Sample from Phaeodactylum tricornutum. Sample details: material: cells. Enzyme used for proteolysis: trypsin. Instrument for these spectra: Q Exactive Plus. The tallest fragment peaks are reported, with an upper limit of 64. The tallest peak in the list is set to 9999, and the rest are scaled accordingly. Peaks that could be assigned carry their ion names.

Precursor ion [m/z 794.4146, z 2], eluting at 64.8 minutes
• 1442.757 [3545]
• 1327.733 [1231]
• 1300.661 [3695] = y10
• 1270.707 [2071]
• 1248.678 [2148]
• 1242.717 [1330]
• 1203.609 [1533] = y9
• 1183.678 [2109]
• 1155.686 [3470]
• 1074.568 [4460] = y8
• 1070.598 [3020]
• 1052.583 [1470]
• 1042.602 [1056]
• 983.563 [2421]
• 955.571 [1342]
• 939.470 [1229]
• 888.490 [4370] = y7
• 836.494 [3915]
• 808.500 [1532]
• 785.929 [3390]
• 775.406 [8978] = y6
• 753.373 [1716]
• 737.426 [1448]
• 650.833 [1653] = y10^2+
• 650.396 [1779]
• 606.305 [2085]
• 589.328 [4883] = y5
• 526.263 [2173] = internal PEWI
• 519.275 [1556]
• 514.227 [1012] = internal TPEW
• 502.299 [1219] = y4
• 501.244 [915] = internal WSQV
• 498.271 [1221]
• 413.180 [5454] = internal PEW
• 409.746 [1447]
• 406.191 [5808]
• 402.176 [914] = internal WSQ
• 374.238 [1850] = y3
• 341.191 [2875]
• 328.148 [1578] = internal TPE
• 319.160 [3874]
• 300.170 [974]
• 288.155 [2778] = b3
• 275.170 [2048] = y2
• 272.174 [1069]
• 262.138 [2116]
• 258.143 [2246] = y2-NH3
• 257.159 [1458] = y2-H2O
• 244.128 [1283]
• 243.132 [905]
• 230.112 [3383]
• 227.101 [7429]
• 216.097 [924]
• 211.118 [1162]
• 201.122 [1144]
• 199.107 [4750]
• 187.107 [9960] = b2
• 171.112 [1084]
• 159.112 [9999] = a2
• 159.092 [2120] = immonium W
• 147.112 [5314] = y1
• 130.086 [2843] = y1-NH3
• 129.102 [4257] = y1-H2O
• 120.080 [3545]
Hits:
1. SVTPEWIWSQVQK, probability 99%
PTMs: none
Formula: C74H110N18O21
Calculated mass: 1586.8093 Da
Error: +3.4 ppm
From protein: Citrate synthase (PHATRDRAFT_30145, B7G9P5)
Protein positions: 459-471
Organism: Phaeodactylum tricornutum
Observed mass: 1586.815 Da
Order not shown by the fragments: S1-V2